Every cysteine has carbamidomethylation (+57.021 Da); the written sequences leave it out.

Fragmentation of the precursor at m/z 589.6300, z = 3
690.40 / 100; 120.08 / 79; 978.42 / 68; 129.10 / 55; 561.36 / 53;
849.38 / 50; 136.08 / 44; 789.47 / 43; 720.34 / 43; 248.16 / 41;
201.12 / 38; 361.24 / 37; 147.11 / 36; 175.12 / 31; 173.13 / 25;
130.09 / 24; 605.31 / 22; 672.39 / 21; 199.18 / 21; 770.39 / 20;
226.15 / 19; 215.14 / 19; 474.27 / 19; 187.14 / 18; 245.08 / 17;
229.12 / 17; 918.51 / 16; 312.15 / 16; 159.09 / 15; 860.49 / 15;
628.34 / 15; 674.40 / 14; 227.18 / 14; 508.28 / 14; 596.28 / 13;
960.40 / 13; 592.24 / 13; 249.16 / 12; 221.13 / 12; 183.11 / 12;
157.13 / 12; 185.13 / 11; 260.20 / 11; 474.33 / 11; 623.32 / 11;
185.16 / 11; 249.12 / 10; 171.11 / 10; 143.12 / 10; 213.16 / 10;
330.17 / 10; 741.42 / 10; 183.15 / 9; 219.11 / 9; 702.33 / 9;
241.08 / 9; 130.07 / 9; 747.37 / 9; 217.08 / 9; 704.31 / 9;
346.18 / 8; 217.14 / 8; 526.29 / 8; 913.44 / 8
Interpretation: KPTFMDEEVQ(deam)SILTK
Confidence: 99%
Elemental formula: C78H127N17O27S
Theoretical neutral mass: 1765.8808 Da
Mass error: -7.1 ppm
Matched intensity: 73%
Backbone bonds with an ion: 12 of 14
Source protein: Small ribosomal subunit protein mS22 (MRPS22, P82650)
Neutral mass: 1765.868 Da
Peaks accounted for:
- 147.11: y1
- 248.16: y2
- 361.24: y3
- 474.33: y4
- 561.36: y5
- 690.40: y6
- 789.47: y7
- 918.51: y8
- 226.15: b2
- 474.27: b4
- 605.31: b5
- 720.34: b6
- 849.38: b7
- 978.42: b8
- 129.10: y1-H2O
- 130.09: y1-NH3
- 672.39: y6-H2O
- 702.33: b6-H2O
- 173.13: int SI-CO
- 183.11: int SI-H2O
- 187.14: int LT-CO
- 199.18: int IL-CO
- 201.12: int SI
- 215.14: int LT
- 217.08: int Q(deam)S
- 221.13: int TF-CO
- 227.18: int IL
- 229.12: int EV
- 245.08: int DE
- 249.12: int TF
- 312.15: int Q(deam)SI-H2O
- 330.17: int Q(deam)SI
- 346.18: int PTF
- 592.24: int PTFMD
- 120.08: immonium F

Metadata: Origin (species): Homo sapiens. Protein digestion was performed with trypsin. Precursor fragmentation: HCD.